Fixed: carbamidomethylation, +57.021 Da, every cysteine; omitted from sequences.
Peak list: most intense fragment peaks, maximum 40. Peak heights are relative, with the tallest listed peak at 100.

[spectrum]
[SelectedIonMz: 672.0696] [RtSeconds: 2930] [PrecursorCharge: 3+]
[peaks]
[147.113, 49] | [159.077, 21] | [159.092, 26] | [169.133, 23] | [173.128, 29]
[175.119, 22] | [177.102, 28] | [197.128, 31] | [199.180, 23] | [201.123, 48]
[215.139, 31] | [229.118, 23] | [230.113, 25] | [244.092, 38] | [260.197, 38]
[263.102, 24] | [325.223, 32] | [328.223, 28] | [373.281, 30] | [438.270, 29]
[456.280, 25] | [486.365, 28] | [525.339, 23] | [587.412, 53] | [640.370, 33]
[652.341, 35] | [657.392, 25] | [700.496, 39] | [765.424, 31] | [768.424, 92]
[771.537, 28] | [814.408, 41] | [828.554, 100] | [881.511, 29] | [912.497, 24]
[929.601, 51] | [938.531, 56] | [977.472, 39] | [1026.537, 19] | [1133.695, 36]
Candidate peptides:
  KPVTVDQLGFTGAITLLLK, about even, 55%
  KPVTVNELGFTGAITLLLK, about even, 45%
More than one sequence is compatible with the scan.
Observed mass: 2013.187 Da
Fragment assignments, taking the likeliest candidate:
y1 147.113
int(TG) 159.077
int(PV-CO) 169.133
int(VT-CO) 173.128
int(PV) 197.128
int(VT) 201.123
int(IT) 215.139
int(TGA) 230.113
int(DQ) 244.092
y2 260.197
b3 325.223
int(ITL) 328.223
y3 373.281
y4 486.365
b5 525.339
y5 587.412
b6 640.370
y6 700.496
b7 768.424
y7 771.537
y8 828.554
b8 881.511
y9 929.601
b9 938.531
y11 1133.695

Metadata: The sample was digested using trypsin. Instrument: Q Exactive; fragmentation: HCD.